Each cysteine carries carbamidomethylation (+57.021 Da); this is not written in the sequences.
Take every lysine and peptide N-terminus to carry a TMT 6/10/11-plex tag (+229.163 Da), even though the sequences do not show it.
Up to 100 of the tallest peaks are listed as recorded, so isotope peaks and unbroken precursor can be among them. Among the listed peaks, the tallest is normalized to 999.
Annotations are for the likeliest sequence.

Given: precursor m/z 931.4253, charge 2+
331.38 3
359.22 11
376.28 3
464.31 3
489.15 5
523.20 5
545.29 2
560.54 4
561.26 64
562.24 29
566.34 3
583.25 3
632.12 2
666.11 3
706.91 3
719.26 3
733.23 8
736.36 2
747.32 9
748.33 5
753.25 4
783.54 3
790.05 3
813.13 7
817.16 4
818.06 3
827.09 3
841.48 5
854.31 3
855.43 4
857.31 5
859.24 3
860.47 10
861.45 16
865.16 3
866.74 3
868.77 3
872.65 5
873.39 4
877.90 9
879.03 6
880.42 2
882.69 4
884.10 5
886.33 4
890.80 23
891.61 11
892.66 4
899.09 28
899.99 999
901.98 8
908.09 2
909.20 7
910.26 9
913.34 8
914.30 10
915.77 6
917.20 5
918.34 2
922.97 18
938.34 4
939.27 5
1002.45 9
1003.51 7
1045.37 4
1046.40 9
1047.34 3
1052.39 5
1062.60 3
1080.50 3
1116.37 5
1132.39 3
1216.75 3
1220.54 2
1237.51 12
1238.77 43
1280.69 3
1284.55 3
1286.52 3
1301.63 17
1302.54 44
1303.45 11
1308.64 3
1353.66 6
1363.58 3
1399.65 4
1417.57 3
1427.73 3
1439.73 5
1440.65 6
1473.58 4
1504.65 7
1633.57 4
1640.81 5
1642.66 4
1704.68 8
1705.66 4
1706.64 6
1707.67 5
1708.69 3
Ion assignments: b(3) at 561.26; b(3) iso1 at 562.24
Putative IDs:
#1 ESDWLGQSM[+15.9949]FTCR (90%)
Molecular formula: C76[13C]4H121N20[15N]O26S2; Theoretical neutral mass: 1860.8338 Da; Error: +1.2 ppm; Bond coverage: 1 of 12; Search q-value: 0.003; Source protein: Immunoglobulin heavy constant mu (IGHM, P01871); Organism: Homo sapiens; Residues the ladder does not order: E1-D3, W4-R13

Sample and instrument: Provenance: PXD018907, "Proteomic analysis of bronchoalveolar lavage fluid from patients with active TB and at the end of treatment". Species: Homo sapiens. Sample conditions: material: bronchoalveolar lavage fluid supernatant; mixed groups: active TB pretreatment and end of treatment in one TMT set; extract: albumin and IgG depleted, C18 StageTip fractionated peptides; fraction: fraction 4. Digested with trypsin. How were the spectra acquired? On Orbitrap Fusion Lumos, using CID. Expect fragment mass errors of up to 0.5 m/z.